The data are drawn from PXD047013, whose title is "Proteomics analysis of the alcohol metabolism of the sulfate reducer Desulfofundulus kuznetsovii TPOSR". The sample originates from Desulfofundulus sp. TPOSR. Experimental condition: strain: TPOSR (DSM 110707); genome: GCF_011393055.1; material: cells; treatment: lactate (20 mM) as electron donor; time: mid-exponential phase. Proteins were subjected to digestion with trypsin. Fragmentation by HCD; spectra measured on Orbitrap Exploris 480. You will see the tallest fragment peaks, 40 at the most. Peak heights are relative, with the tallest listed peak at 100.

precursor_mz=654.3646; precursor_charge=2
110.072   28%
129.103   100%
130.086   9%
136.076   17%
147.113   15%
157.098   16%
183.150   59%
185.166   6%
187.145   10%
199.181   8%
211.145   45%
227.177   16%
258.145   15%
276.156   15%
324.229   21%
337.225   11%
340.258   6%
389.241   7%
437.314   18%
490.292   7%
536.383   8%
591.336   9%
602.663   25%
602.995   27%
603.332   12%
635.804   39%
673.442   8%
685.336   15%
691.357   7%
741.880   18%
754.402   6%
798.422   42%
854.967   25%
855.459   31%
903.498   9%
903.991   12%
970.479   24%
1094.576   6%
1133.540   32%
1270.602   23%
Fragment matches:
a2: 187.145
imm Y: 136.076
Candidates:
1) TLAGMQAALYLR, probability 0.60
2) KFGDKSAGLQQK with an M+1 precursor, probability 0.05
More than one peptide fits the precursor and some of the fragments.
Observed mass: 1306.715 Da
Another precursor seems to contribute: GVPLILVHYDTYTTIEK (3+), giving y1 147.113, b2 157.098, y2 276.156, y3 389.241, y5 591.336, y6 754.402, y8 970.479, y9 1133.540, y10 1270.602